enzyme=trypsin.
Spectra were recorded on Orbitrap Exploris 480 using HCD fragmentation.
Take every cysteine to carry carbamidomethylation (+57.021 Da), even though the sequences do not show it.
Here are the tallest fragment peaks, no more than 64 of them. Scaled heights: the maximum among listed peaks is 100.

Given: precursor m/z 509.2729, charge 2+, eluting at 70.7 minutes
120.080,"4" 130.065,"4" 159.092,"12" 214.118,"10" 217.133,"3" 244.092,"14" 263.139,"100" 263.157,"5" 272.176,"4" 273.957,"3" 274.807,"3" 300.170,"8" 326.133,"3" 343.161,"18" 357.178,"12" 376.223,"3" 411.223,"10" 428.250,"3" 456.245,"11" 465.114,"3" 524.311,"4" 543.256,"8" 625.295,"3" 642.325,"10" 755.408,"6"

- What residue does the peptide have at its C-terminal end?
  Residue: phenylalanine (F).

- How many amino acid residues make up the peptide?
  Number of residues: 8.

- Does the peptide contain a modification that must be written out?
  No, nothing to report.

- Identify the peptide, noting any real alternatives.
    VNEIWLPF (99%)

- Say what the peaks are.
  imm. F 120.080, imm. W 159.092, b2+ 214.118, int NE 244.092, y2+ 263.139, int IW-CO 272.176, int IW 300.170, b3-NH3+ 326.133, b3+ 343.161, int NEI 357.178, y3+ 376.223, a4+ 428.250, b4+ 456.245, int NEIW 543.256, b5-NH3+ 625.295, b5+ 642.325, b6+ 755.408

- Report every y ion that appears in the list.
  y2 and y3.

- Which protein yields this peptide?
  Uncharacterized protein (HID58_028050, A0ABQ8CTE9, Brassica napus), residues 482 to 489; it is shared, with other genes numbering 4.

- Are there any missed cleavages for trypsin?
  None present.

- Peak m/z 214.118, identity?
  The annotation at m/z 214.118 is b2+, which stands for the first 2 residues (VN), charge 1+.